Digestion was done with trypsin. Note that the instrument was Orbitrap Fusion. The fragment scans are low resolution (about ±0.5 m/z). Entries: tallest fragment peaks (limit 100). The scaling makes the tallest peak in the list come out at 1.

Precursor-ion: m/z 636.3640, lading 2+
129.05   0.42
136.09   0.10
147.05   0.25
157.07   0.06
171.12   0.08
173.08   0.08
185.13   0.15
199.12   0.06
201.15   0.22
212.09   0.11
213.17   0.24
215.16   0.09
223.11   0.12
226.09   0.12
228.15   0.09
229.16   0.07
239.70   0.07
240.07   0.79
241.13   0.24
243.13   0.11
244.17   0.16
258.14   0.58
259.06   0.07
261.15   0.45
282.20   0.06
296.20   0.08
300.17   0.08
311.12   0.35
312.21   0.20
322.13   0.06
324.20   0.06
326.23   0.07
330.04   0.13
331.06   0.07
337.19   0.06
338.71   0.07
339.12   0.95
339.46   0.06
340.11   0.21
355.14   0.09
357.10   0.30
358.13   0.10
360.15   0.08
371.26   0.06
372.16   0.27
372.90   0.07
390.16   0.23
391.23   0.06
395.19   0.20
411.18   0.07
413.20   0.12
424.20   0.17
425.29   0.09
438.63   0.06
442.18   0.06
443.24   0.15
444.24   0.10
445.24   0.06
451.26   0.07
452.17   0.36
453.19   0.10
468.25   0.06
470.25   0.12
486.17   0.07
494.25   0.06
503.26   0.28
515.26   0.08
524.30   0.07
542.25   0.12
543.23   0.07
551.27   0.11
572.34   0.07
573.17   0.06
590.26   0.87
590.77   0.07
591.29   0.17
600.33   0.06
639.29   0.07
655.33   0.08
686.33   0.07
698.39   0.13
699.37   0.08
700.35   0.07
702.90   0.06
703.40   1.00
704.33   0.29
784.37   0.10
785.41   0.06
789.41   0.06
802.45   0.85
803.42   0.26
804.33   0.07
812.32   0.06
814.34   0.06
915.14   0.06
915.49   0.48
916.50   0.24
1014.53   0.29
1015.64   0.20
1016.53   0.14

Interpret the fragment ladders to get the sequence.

A precursor at m/z 636.3640 with charge 2+ means a neutral mass of 1270.713 Da.

We read the y series from the C-terminus, starting from water plus a proton (19.018):
y1 147.05: +128.03 = K/Q
y2 261.15: +114.10 = N
y3 390.16: +129.01 = E
y4 503.26: +113.10 = L/I
y5 590.26: +87.00 = S
y6 703.40: +113.14 = L/I
y7 802.45: +99.05 = V
y8 915.49: +113.04 = L/I
y9 1014.53: +99.04 = V
Between the last y ion and the whole peptide (MH+): 257.19 = maybe A + W, or C(+57.02) + P, or E + K/Q, or R + T; order not shown

Take a proton (1.007) as the start and read the b series from the N-terminus:
b2 258.14: +257.13 = maybe A + W, or C(+57.02) + P, or E + K/Q, or R + T; order not shown
b3 357.10: +98.96 = V
b4 470.25: +113.15 = L/I

Partial sequence: [257.13 Da]VLVLSLEN(K/Q). Mass does not tell L from I, so L stands for either.

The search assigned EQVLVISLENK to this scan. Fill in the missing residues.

EQ weighs 257.101, for the gap of 257.13.
The whole peptide comes to 1270.713 Da, against 1270.713 measured.

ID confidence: confident
Annotated peaks: 147.05 y1+ +K; 261.15 y2+ +N; 390.16 y3+ +E; 503.26 y4+ +L; 590.26 y5+ +S; 703.40 y6+ +I; 802.45 y7+ +V; 915.49 y8+ +L; 1014.53 y9+ +V; 258.14 b2+ +EQ; 357.10 b3+ +V; 470.25 b4+ +L; 129.05 y1-H2O+; 243.13 y2-H2O+; 372.16 y3-H2O+; 486.17 y4-NH3+; 686.33 y6-NH3+; 240.07 b2-H2O+; 339.12 b3-H2O+; 452.17 b4-H2O+; 551.27 b5-H2O+; 442.18 a4+; 358.13 b3+ M+1; 391.23 y3+ M+1; 704.33 y6+ M+1; 803.42 y7+ M+1; 916.50 y8+ M+1; 1015.64 y9+ M+1